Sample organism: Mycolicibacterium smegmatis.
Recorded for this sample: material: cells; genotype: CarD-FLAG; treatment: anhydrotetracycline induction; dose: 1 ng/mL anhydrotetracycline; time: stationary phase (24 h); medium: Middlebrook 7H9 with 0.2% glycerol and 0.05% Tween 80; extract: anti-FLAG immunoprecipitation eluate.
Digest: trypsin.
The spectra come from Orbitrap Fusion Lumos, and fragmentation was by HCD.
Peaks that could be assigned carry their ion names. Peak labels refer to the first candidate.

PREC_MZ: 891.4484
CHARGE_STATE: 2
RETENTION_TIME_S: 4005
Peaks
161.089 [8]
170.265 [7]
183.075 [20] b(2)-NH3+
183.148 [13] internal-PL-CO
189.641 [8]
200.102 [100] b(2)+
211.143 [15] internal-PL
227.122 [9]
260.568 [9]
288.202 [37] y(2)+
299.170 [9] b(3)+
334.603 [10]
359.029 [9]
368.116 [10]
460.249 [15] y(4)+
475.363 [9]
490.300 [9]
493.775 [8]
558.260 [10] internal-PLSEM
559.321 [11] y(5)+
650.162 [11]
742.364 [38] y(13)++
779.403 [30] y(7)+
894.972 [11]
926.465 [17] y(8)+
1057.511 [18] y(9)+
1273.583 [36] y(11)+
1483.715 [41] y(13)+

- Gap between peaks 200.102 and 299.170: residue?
  The two peaks differ by 99.068; this matches valine (V), residue mass 99.068.

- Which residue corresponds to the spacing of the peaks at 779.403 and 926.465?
  Delta = 147.062; match: phenylalanine (F) (residue mass 147.068).

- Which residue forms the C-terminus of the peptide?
  Arginine, symbol R.

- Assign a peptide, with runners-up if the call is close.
  AQVPLSEMFGYVGDLR
Probability correct: 0.99

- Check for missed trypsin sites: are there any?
  Missed cleavages: none.

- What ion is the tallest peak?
  m/z 200.102 represents b(2)+, namely the first 2 residues (AQ), charge 1+.

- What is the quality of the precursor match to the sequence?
  By calculation the m/z is 891.4482, which means an error of +0.2 ppm.

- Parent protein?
  Elongation factor G (fusA, A4ZHU4), residues 652 to 667.